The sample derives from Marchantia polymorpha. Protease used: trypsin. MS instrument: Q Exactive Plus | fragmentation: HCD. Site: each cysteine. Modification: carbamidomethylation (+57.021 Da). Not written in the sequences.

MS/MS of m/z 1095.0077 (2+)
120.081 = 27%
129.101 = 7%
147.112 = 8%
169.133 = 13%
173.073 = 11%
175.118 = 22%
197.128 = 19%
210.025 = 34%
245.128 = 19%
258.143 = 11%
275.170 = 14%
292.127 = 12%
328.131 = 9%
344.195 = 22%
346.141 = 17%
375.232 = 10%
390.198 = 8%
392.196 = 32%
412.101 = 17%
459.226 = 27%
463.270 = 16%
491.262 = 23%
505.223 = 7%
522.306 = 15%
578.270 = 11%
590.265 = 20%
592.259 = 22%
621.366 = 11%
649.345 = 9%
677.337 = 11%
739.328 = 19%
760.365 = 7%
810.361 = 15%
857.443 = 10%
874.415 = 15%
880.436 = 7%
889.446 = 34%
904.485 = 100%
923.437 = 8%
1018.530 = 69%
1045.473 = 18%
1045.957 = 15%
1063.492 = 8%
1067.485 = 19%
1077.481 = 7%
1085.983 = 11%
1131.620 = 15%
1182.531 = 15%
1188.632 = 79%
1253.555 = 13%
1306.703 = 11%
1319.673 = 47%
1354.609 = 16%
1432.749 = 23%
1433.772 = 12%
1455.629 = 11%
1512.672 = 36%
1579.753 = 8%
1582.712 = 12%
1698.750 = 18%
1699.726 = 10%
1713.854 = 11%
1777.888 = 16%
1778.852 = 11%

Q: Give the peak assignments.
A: {"immonium F": 120.081, "y(1)-H2O": 129.101, "y(1)": 147.112, "a(2)": 169.133, "b(2)": 197.128, "y(2)-NH3": 258.143, "y(2)": 275.170, "b(3)": 344.195, "y(3)": 390.198, "internal-PFF": 392.196, "a(4)": 463.270, "b(4)": 491.262, "y(4)": 505.223, "internal-PFFW": 578.270, "y(5)": 592.259, "a(5)": 649.345, "b(5)": 677.337, "y(6)": 739.328, "y(7)": 810.361, "y(8)": 923.437, "y(19)++": 1045.473, "y(10)": 1067.485, "y(11)": 1182.531, "y(12)": 1253.555, "y(13)": 1354.609, "y(15)": 1512.672, "b(15)-H2O": 1579.753, "y(16)": 1698.750}

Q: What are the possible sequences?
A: VPFFWGTTADGSLAFSDDQK 0.90

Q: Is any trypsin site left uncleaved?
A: Zero missed sites.

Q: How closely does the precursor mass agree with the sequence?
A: From the calculated m/z, 1095.0129, an error of -4.8 ppm follows.

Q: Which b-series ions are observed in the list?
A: b2, b3, b4 and b5.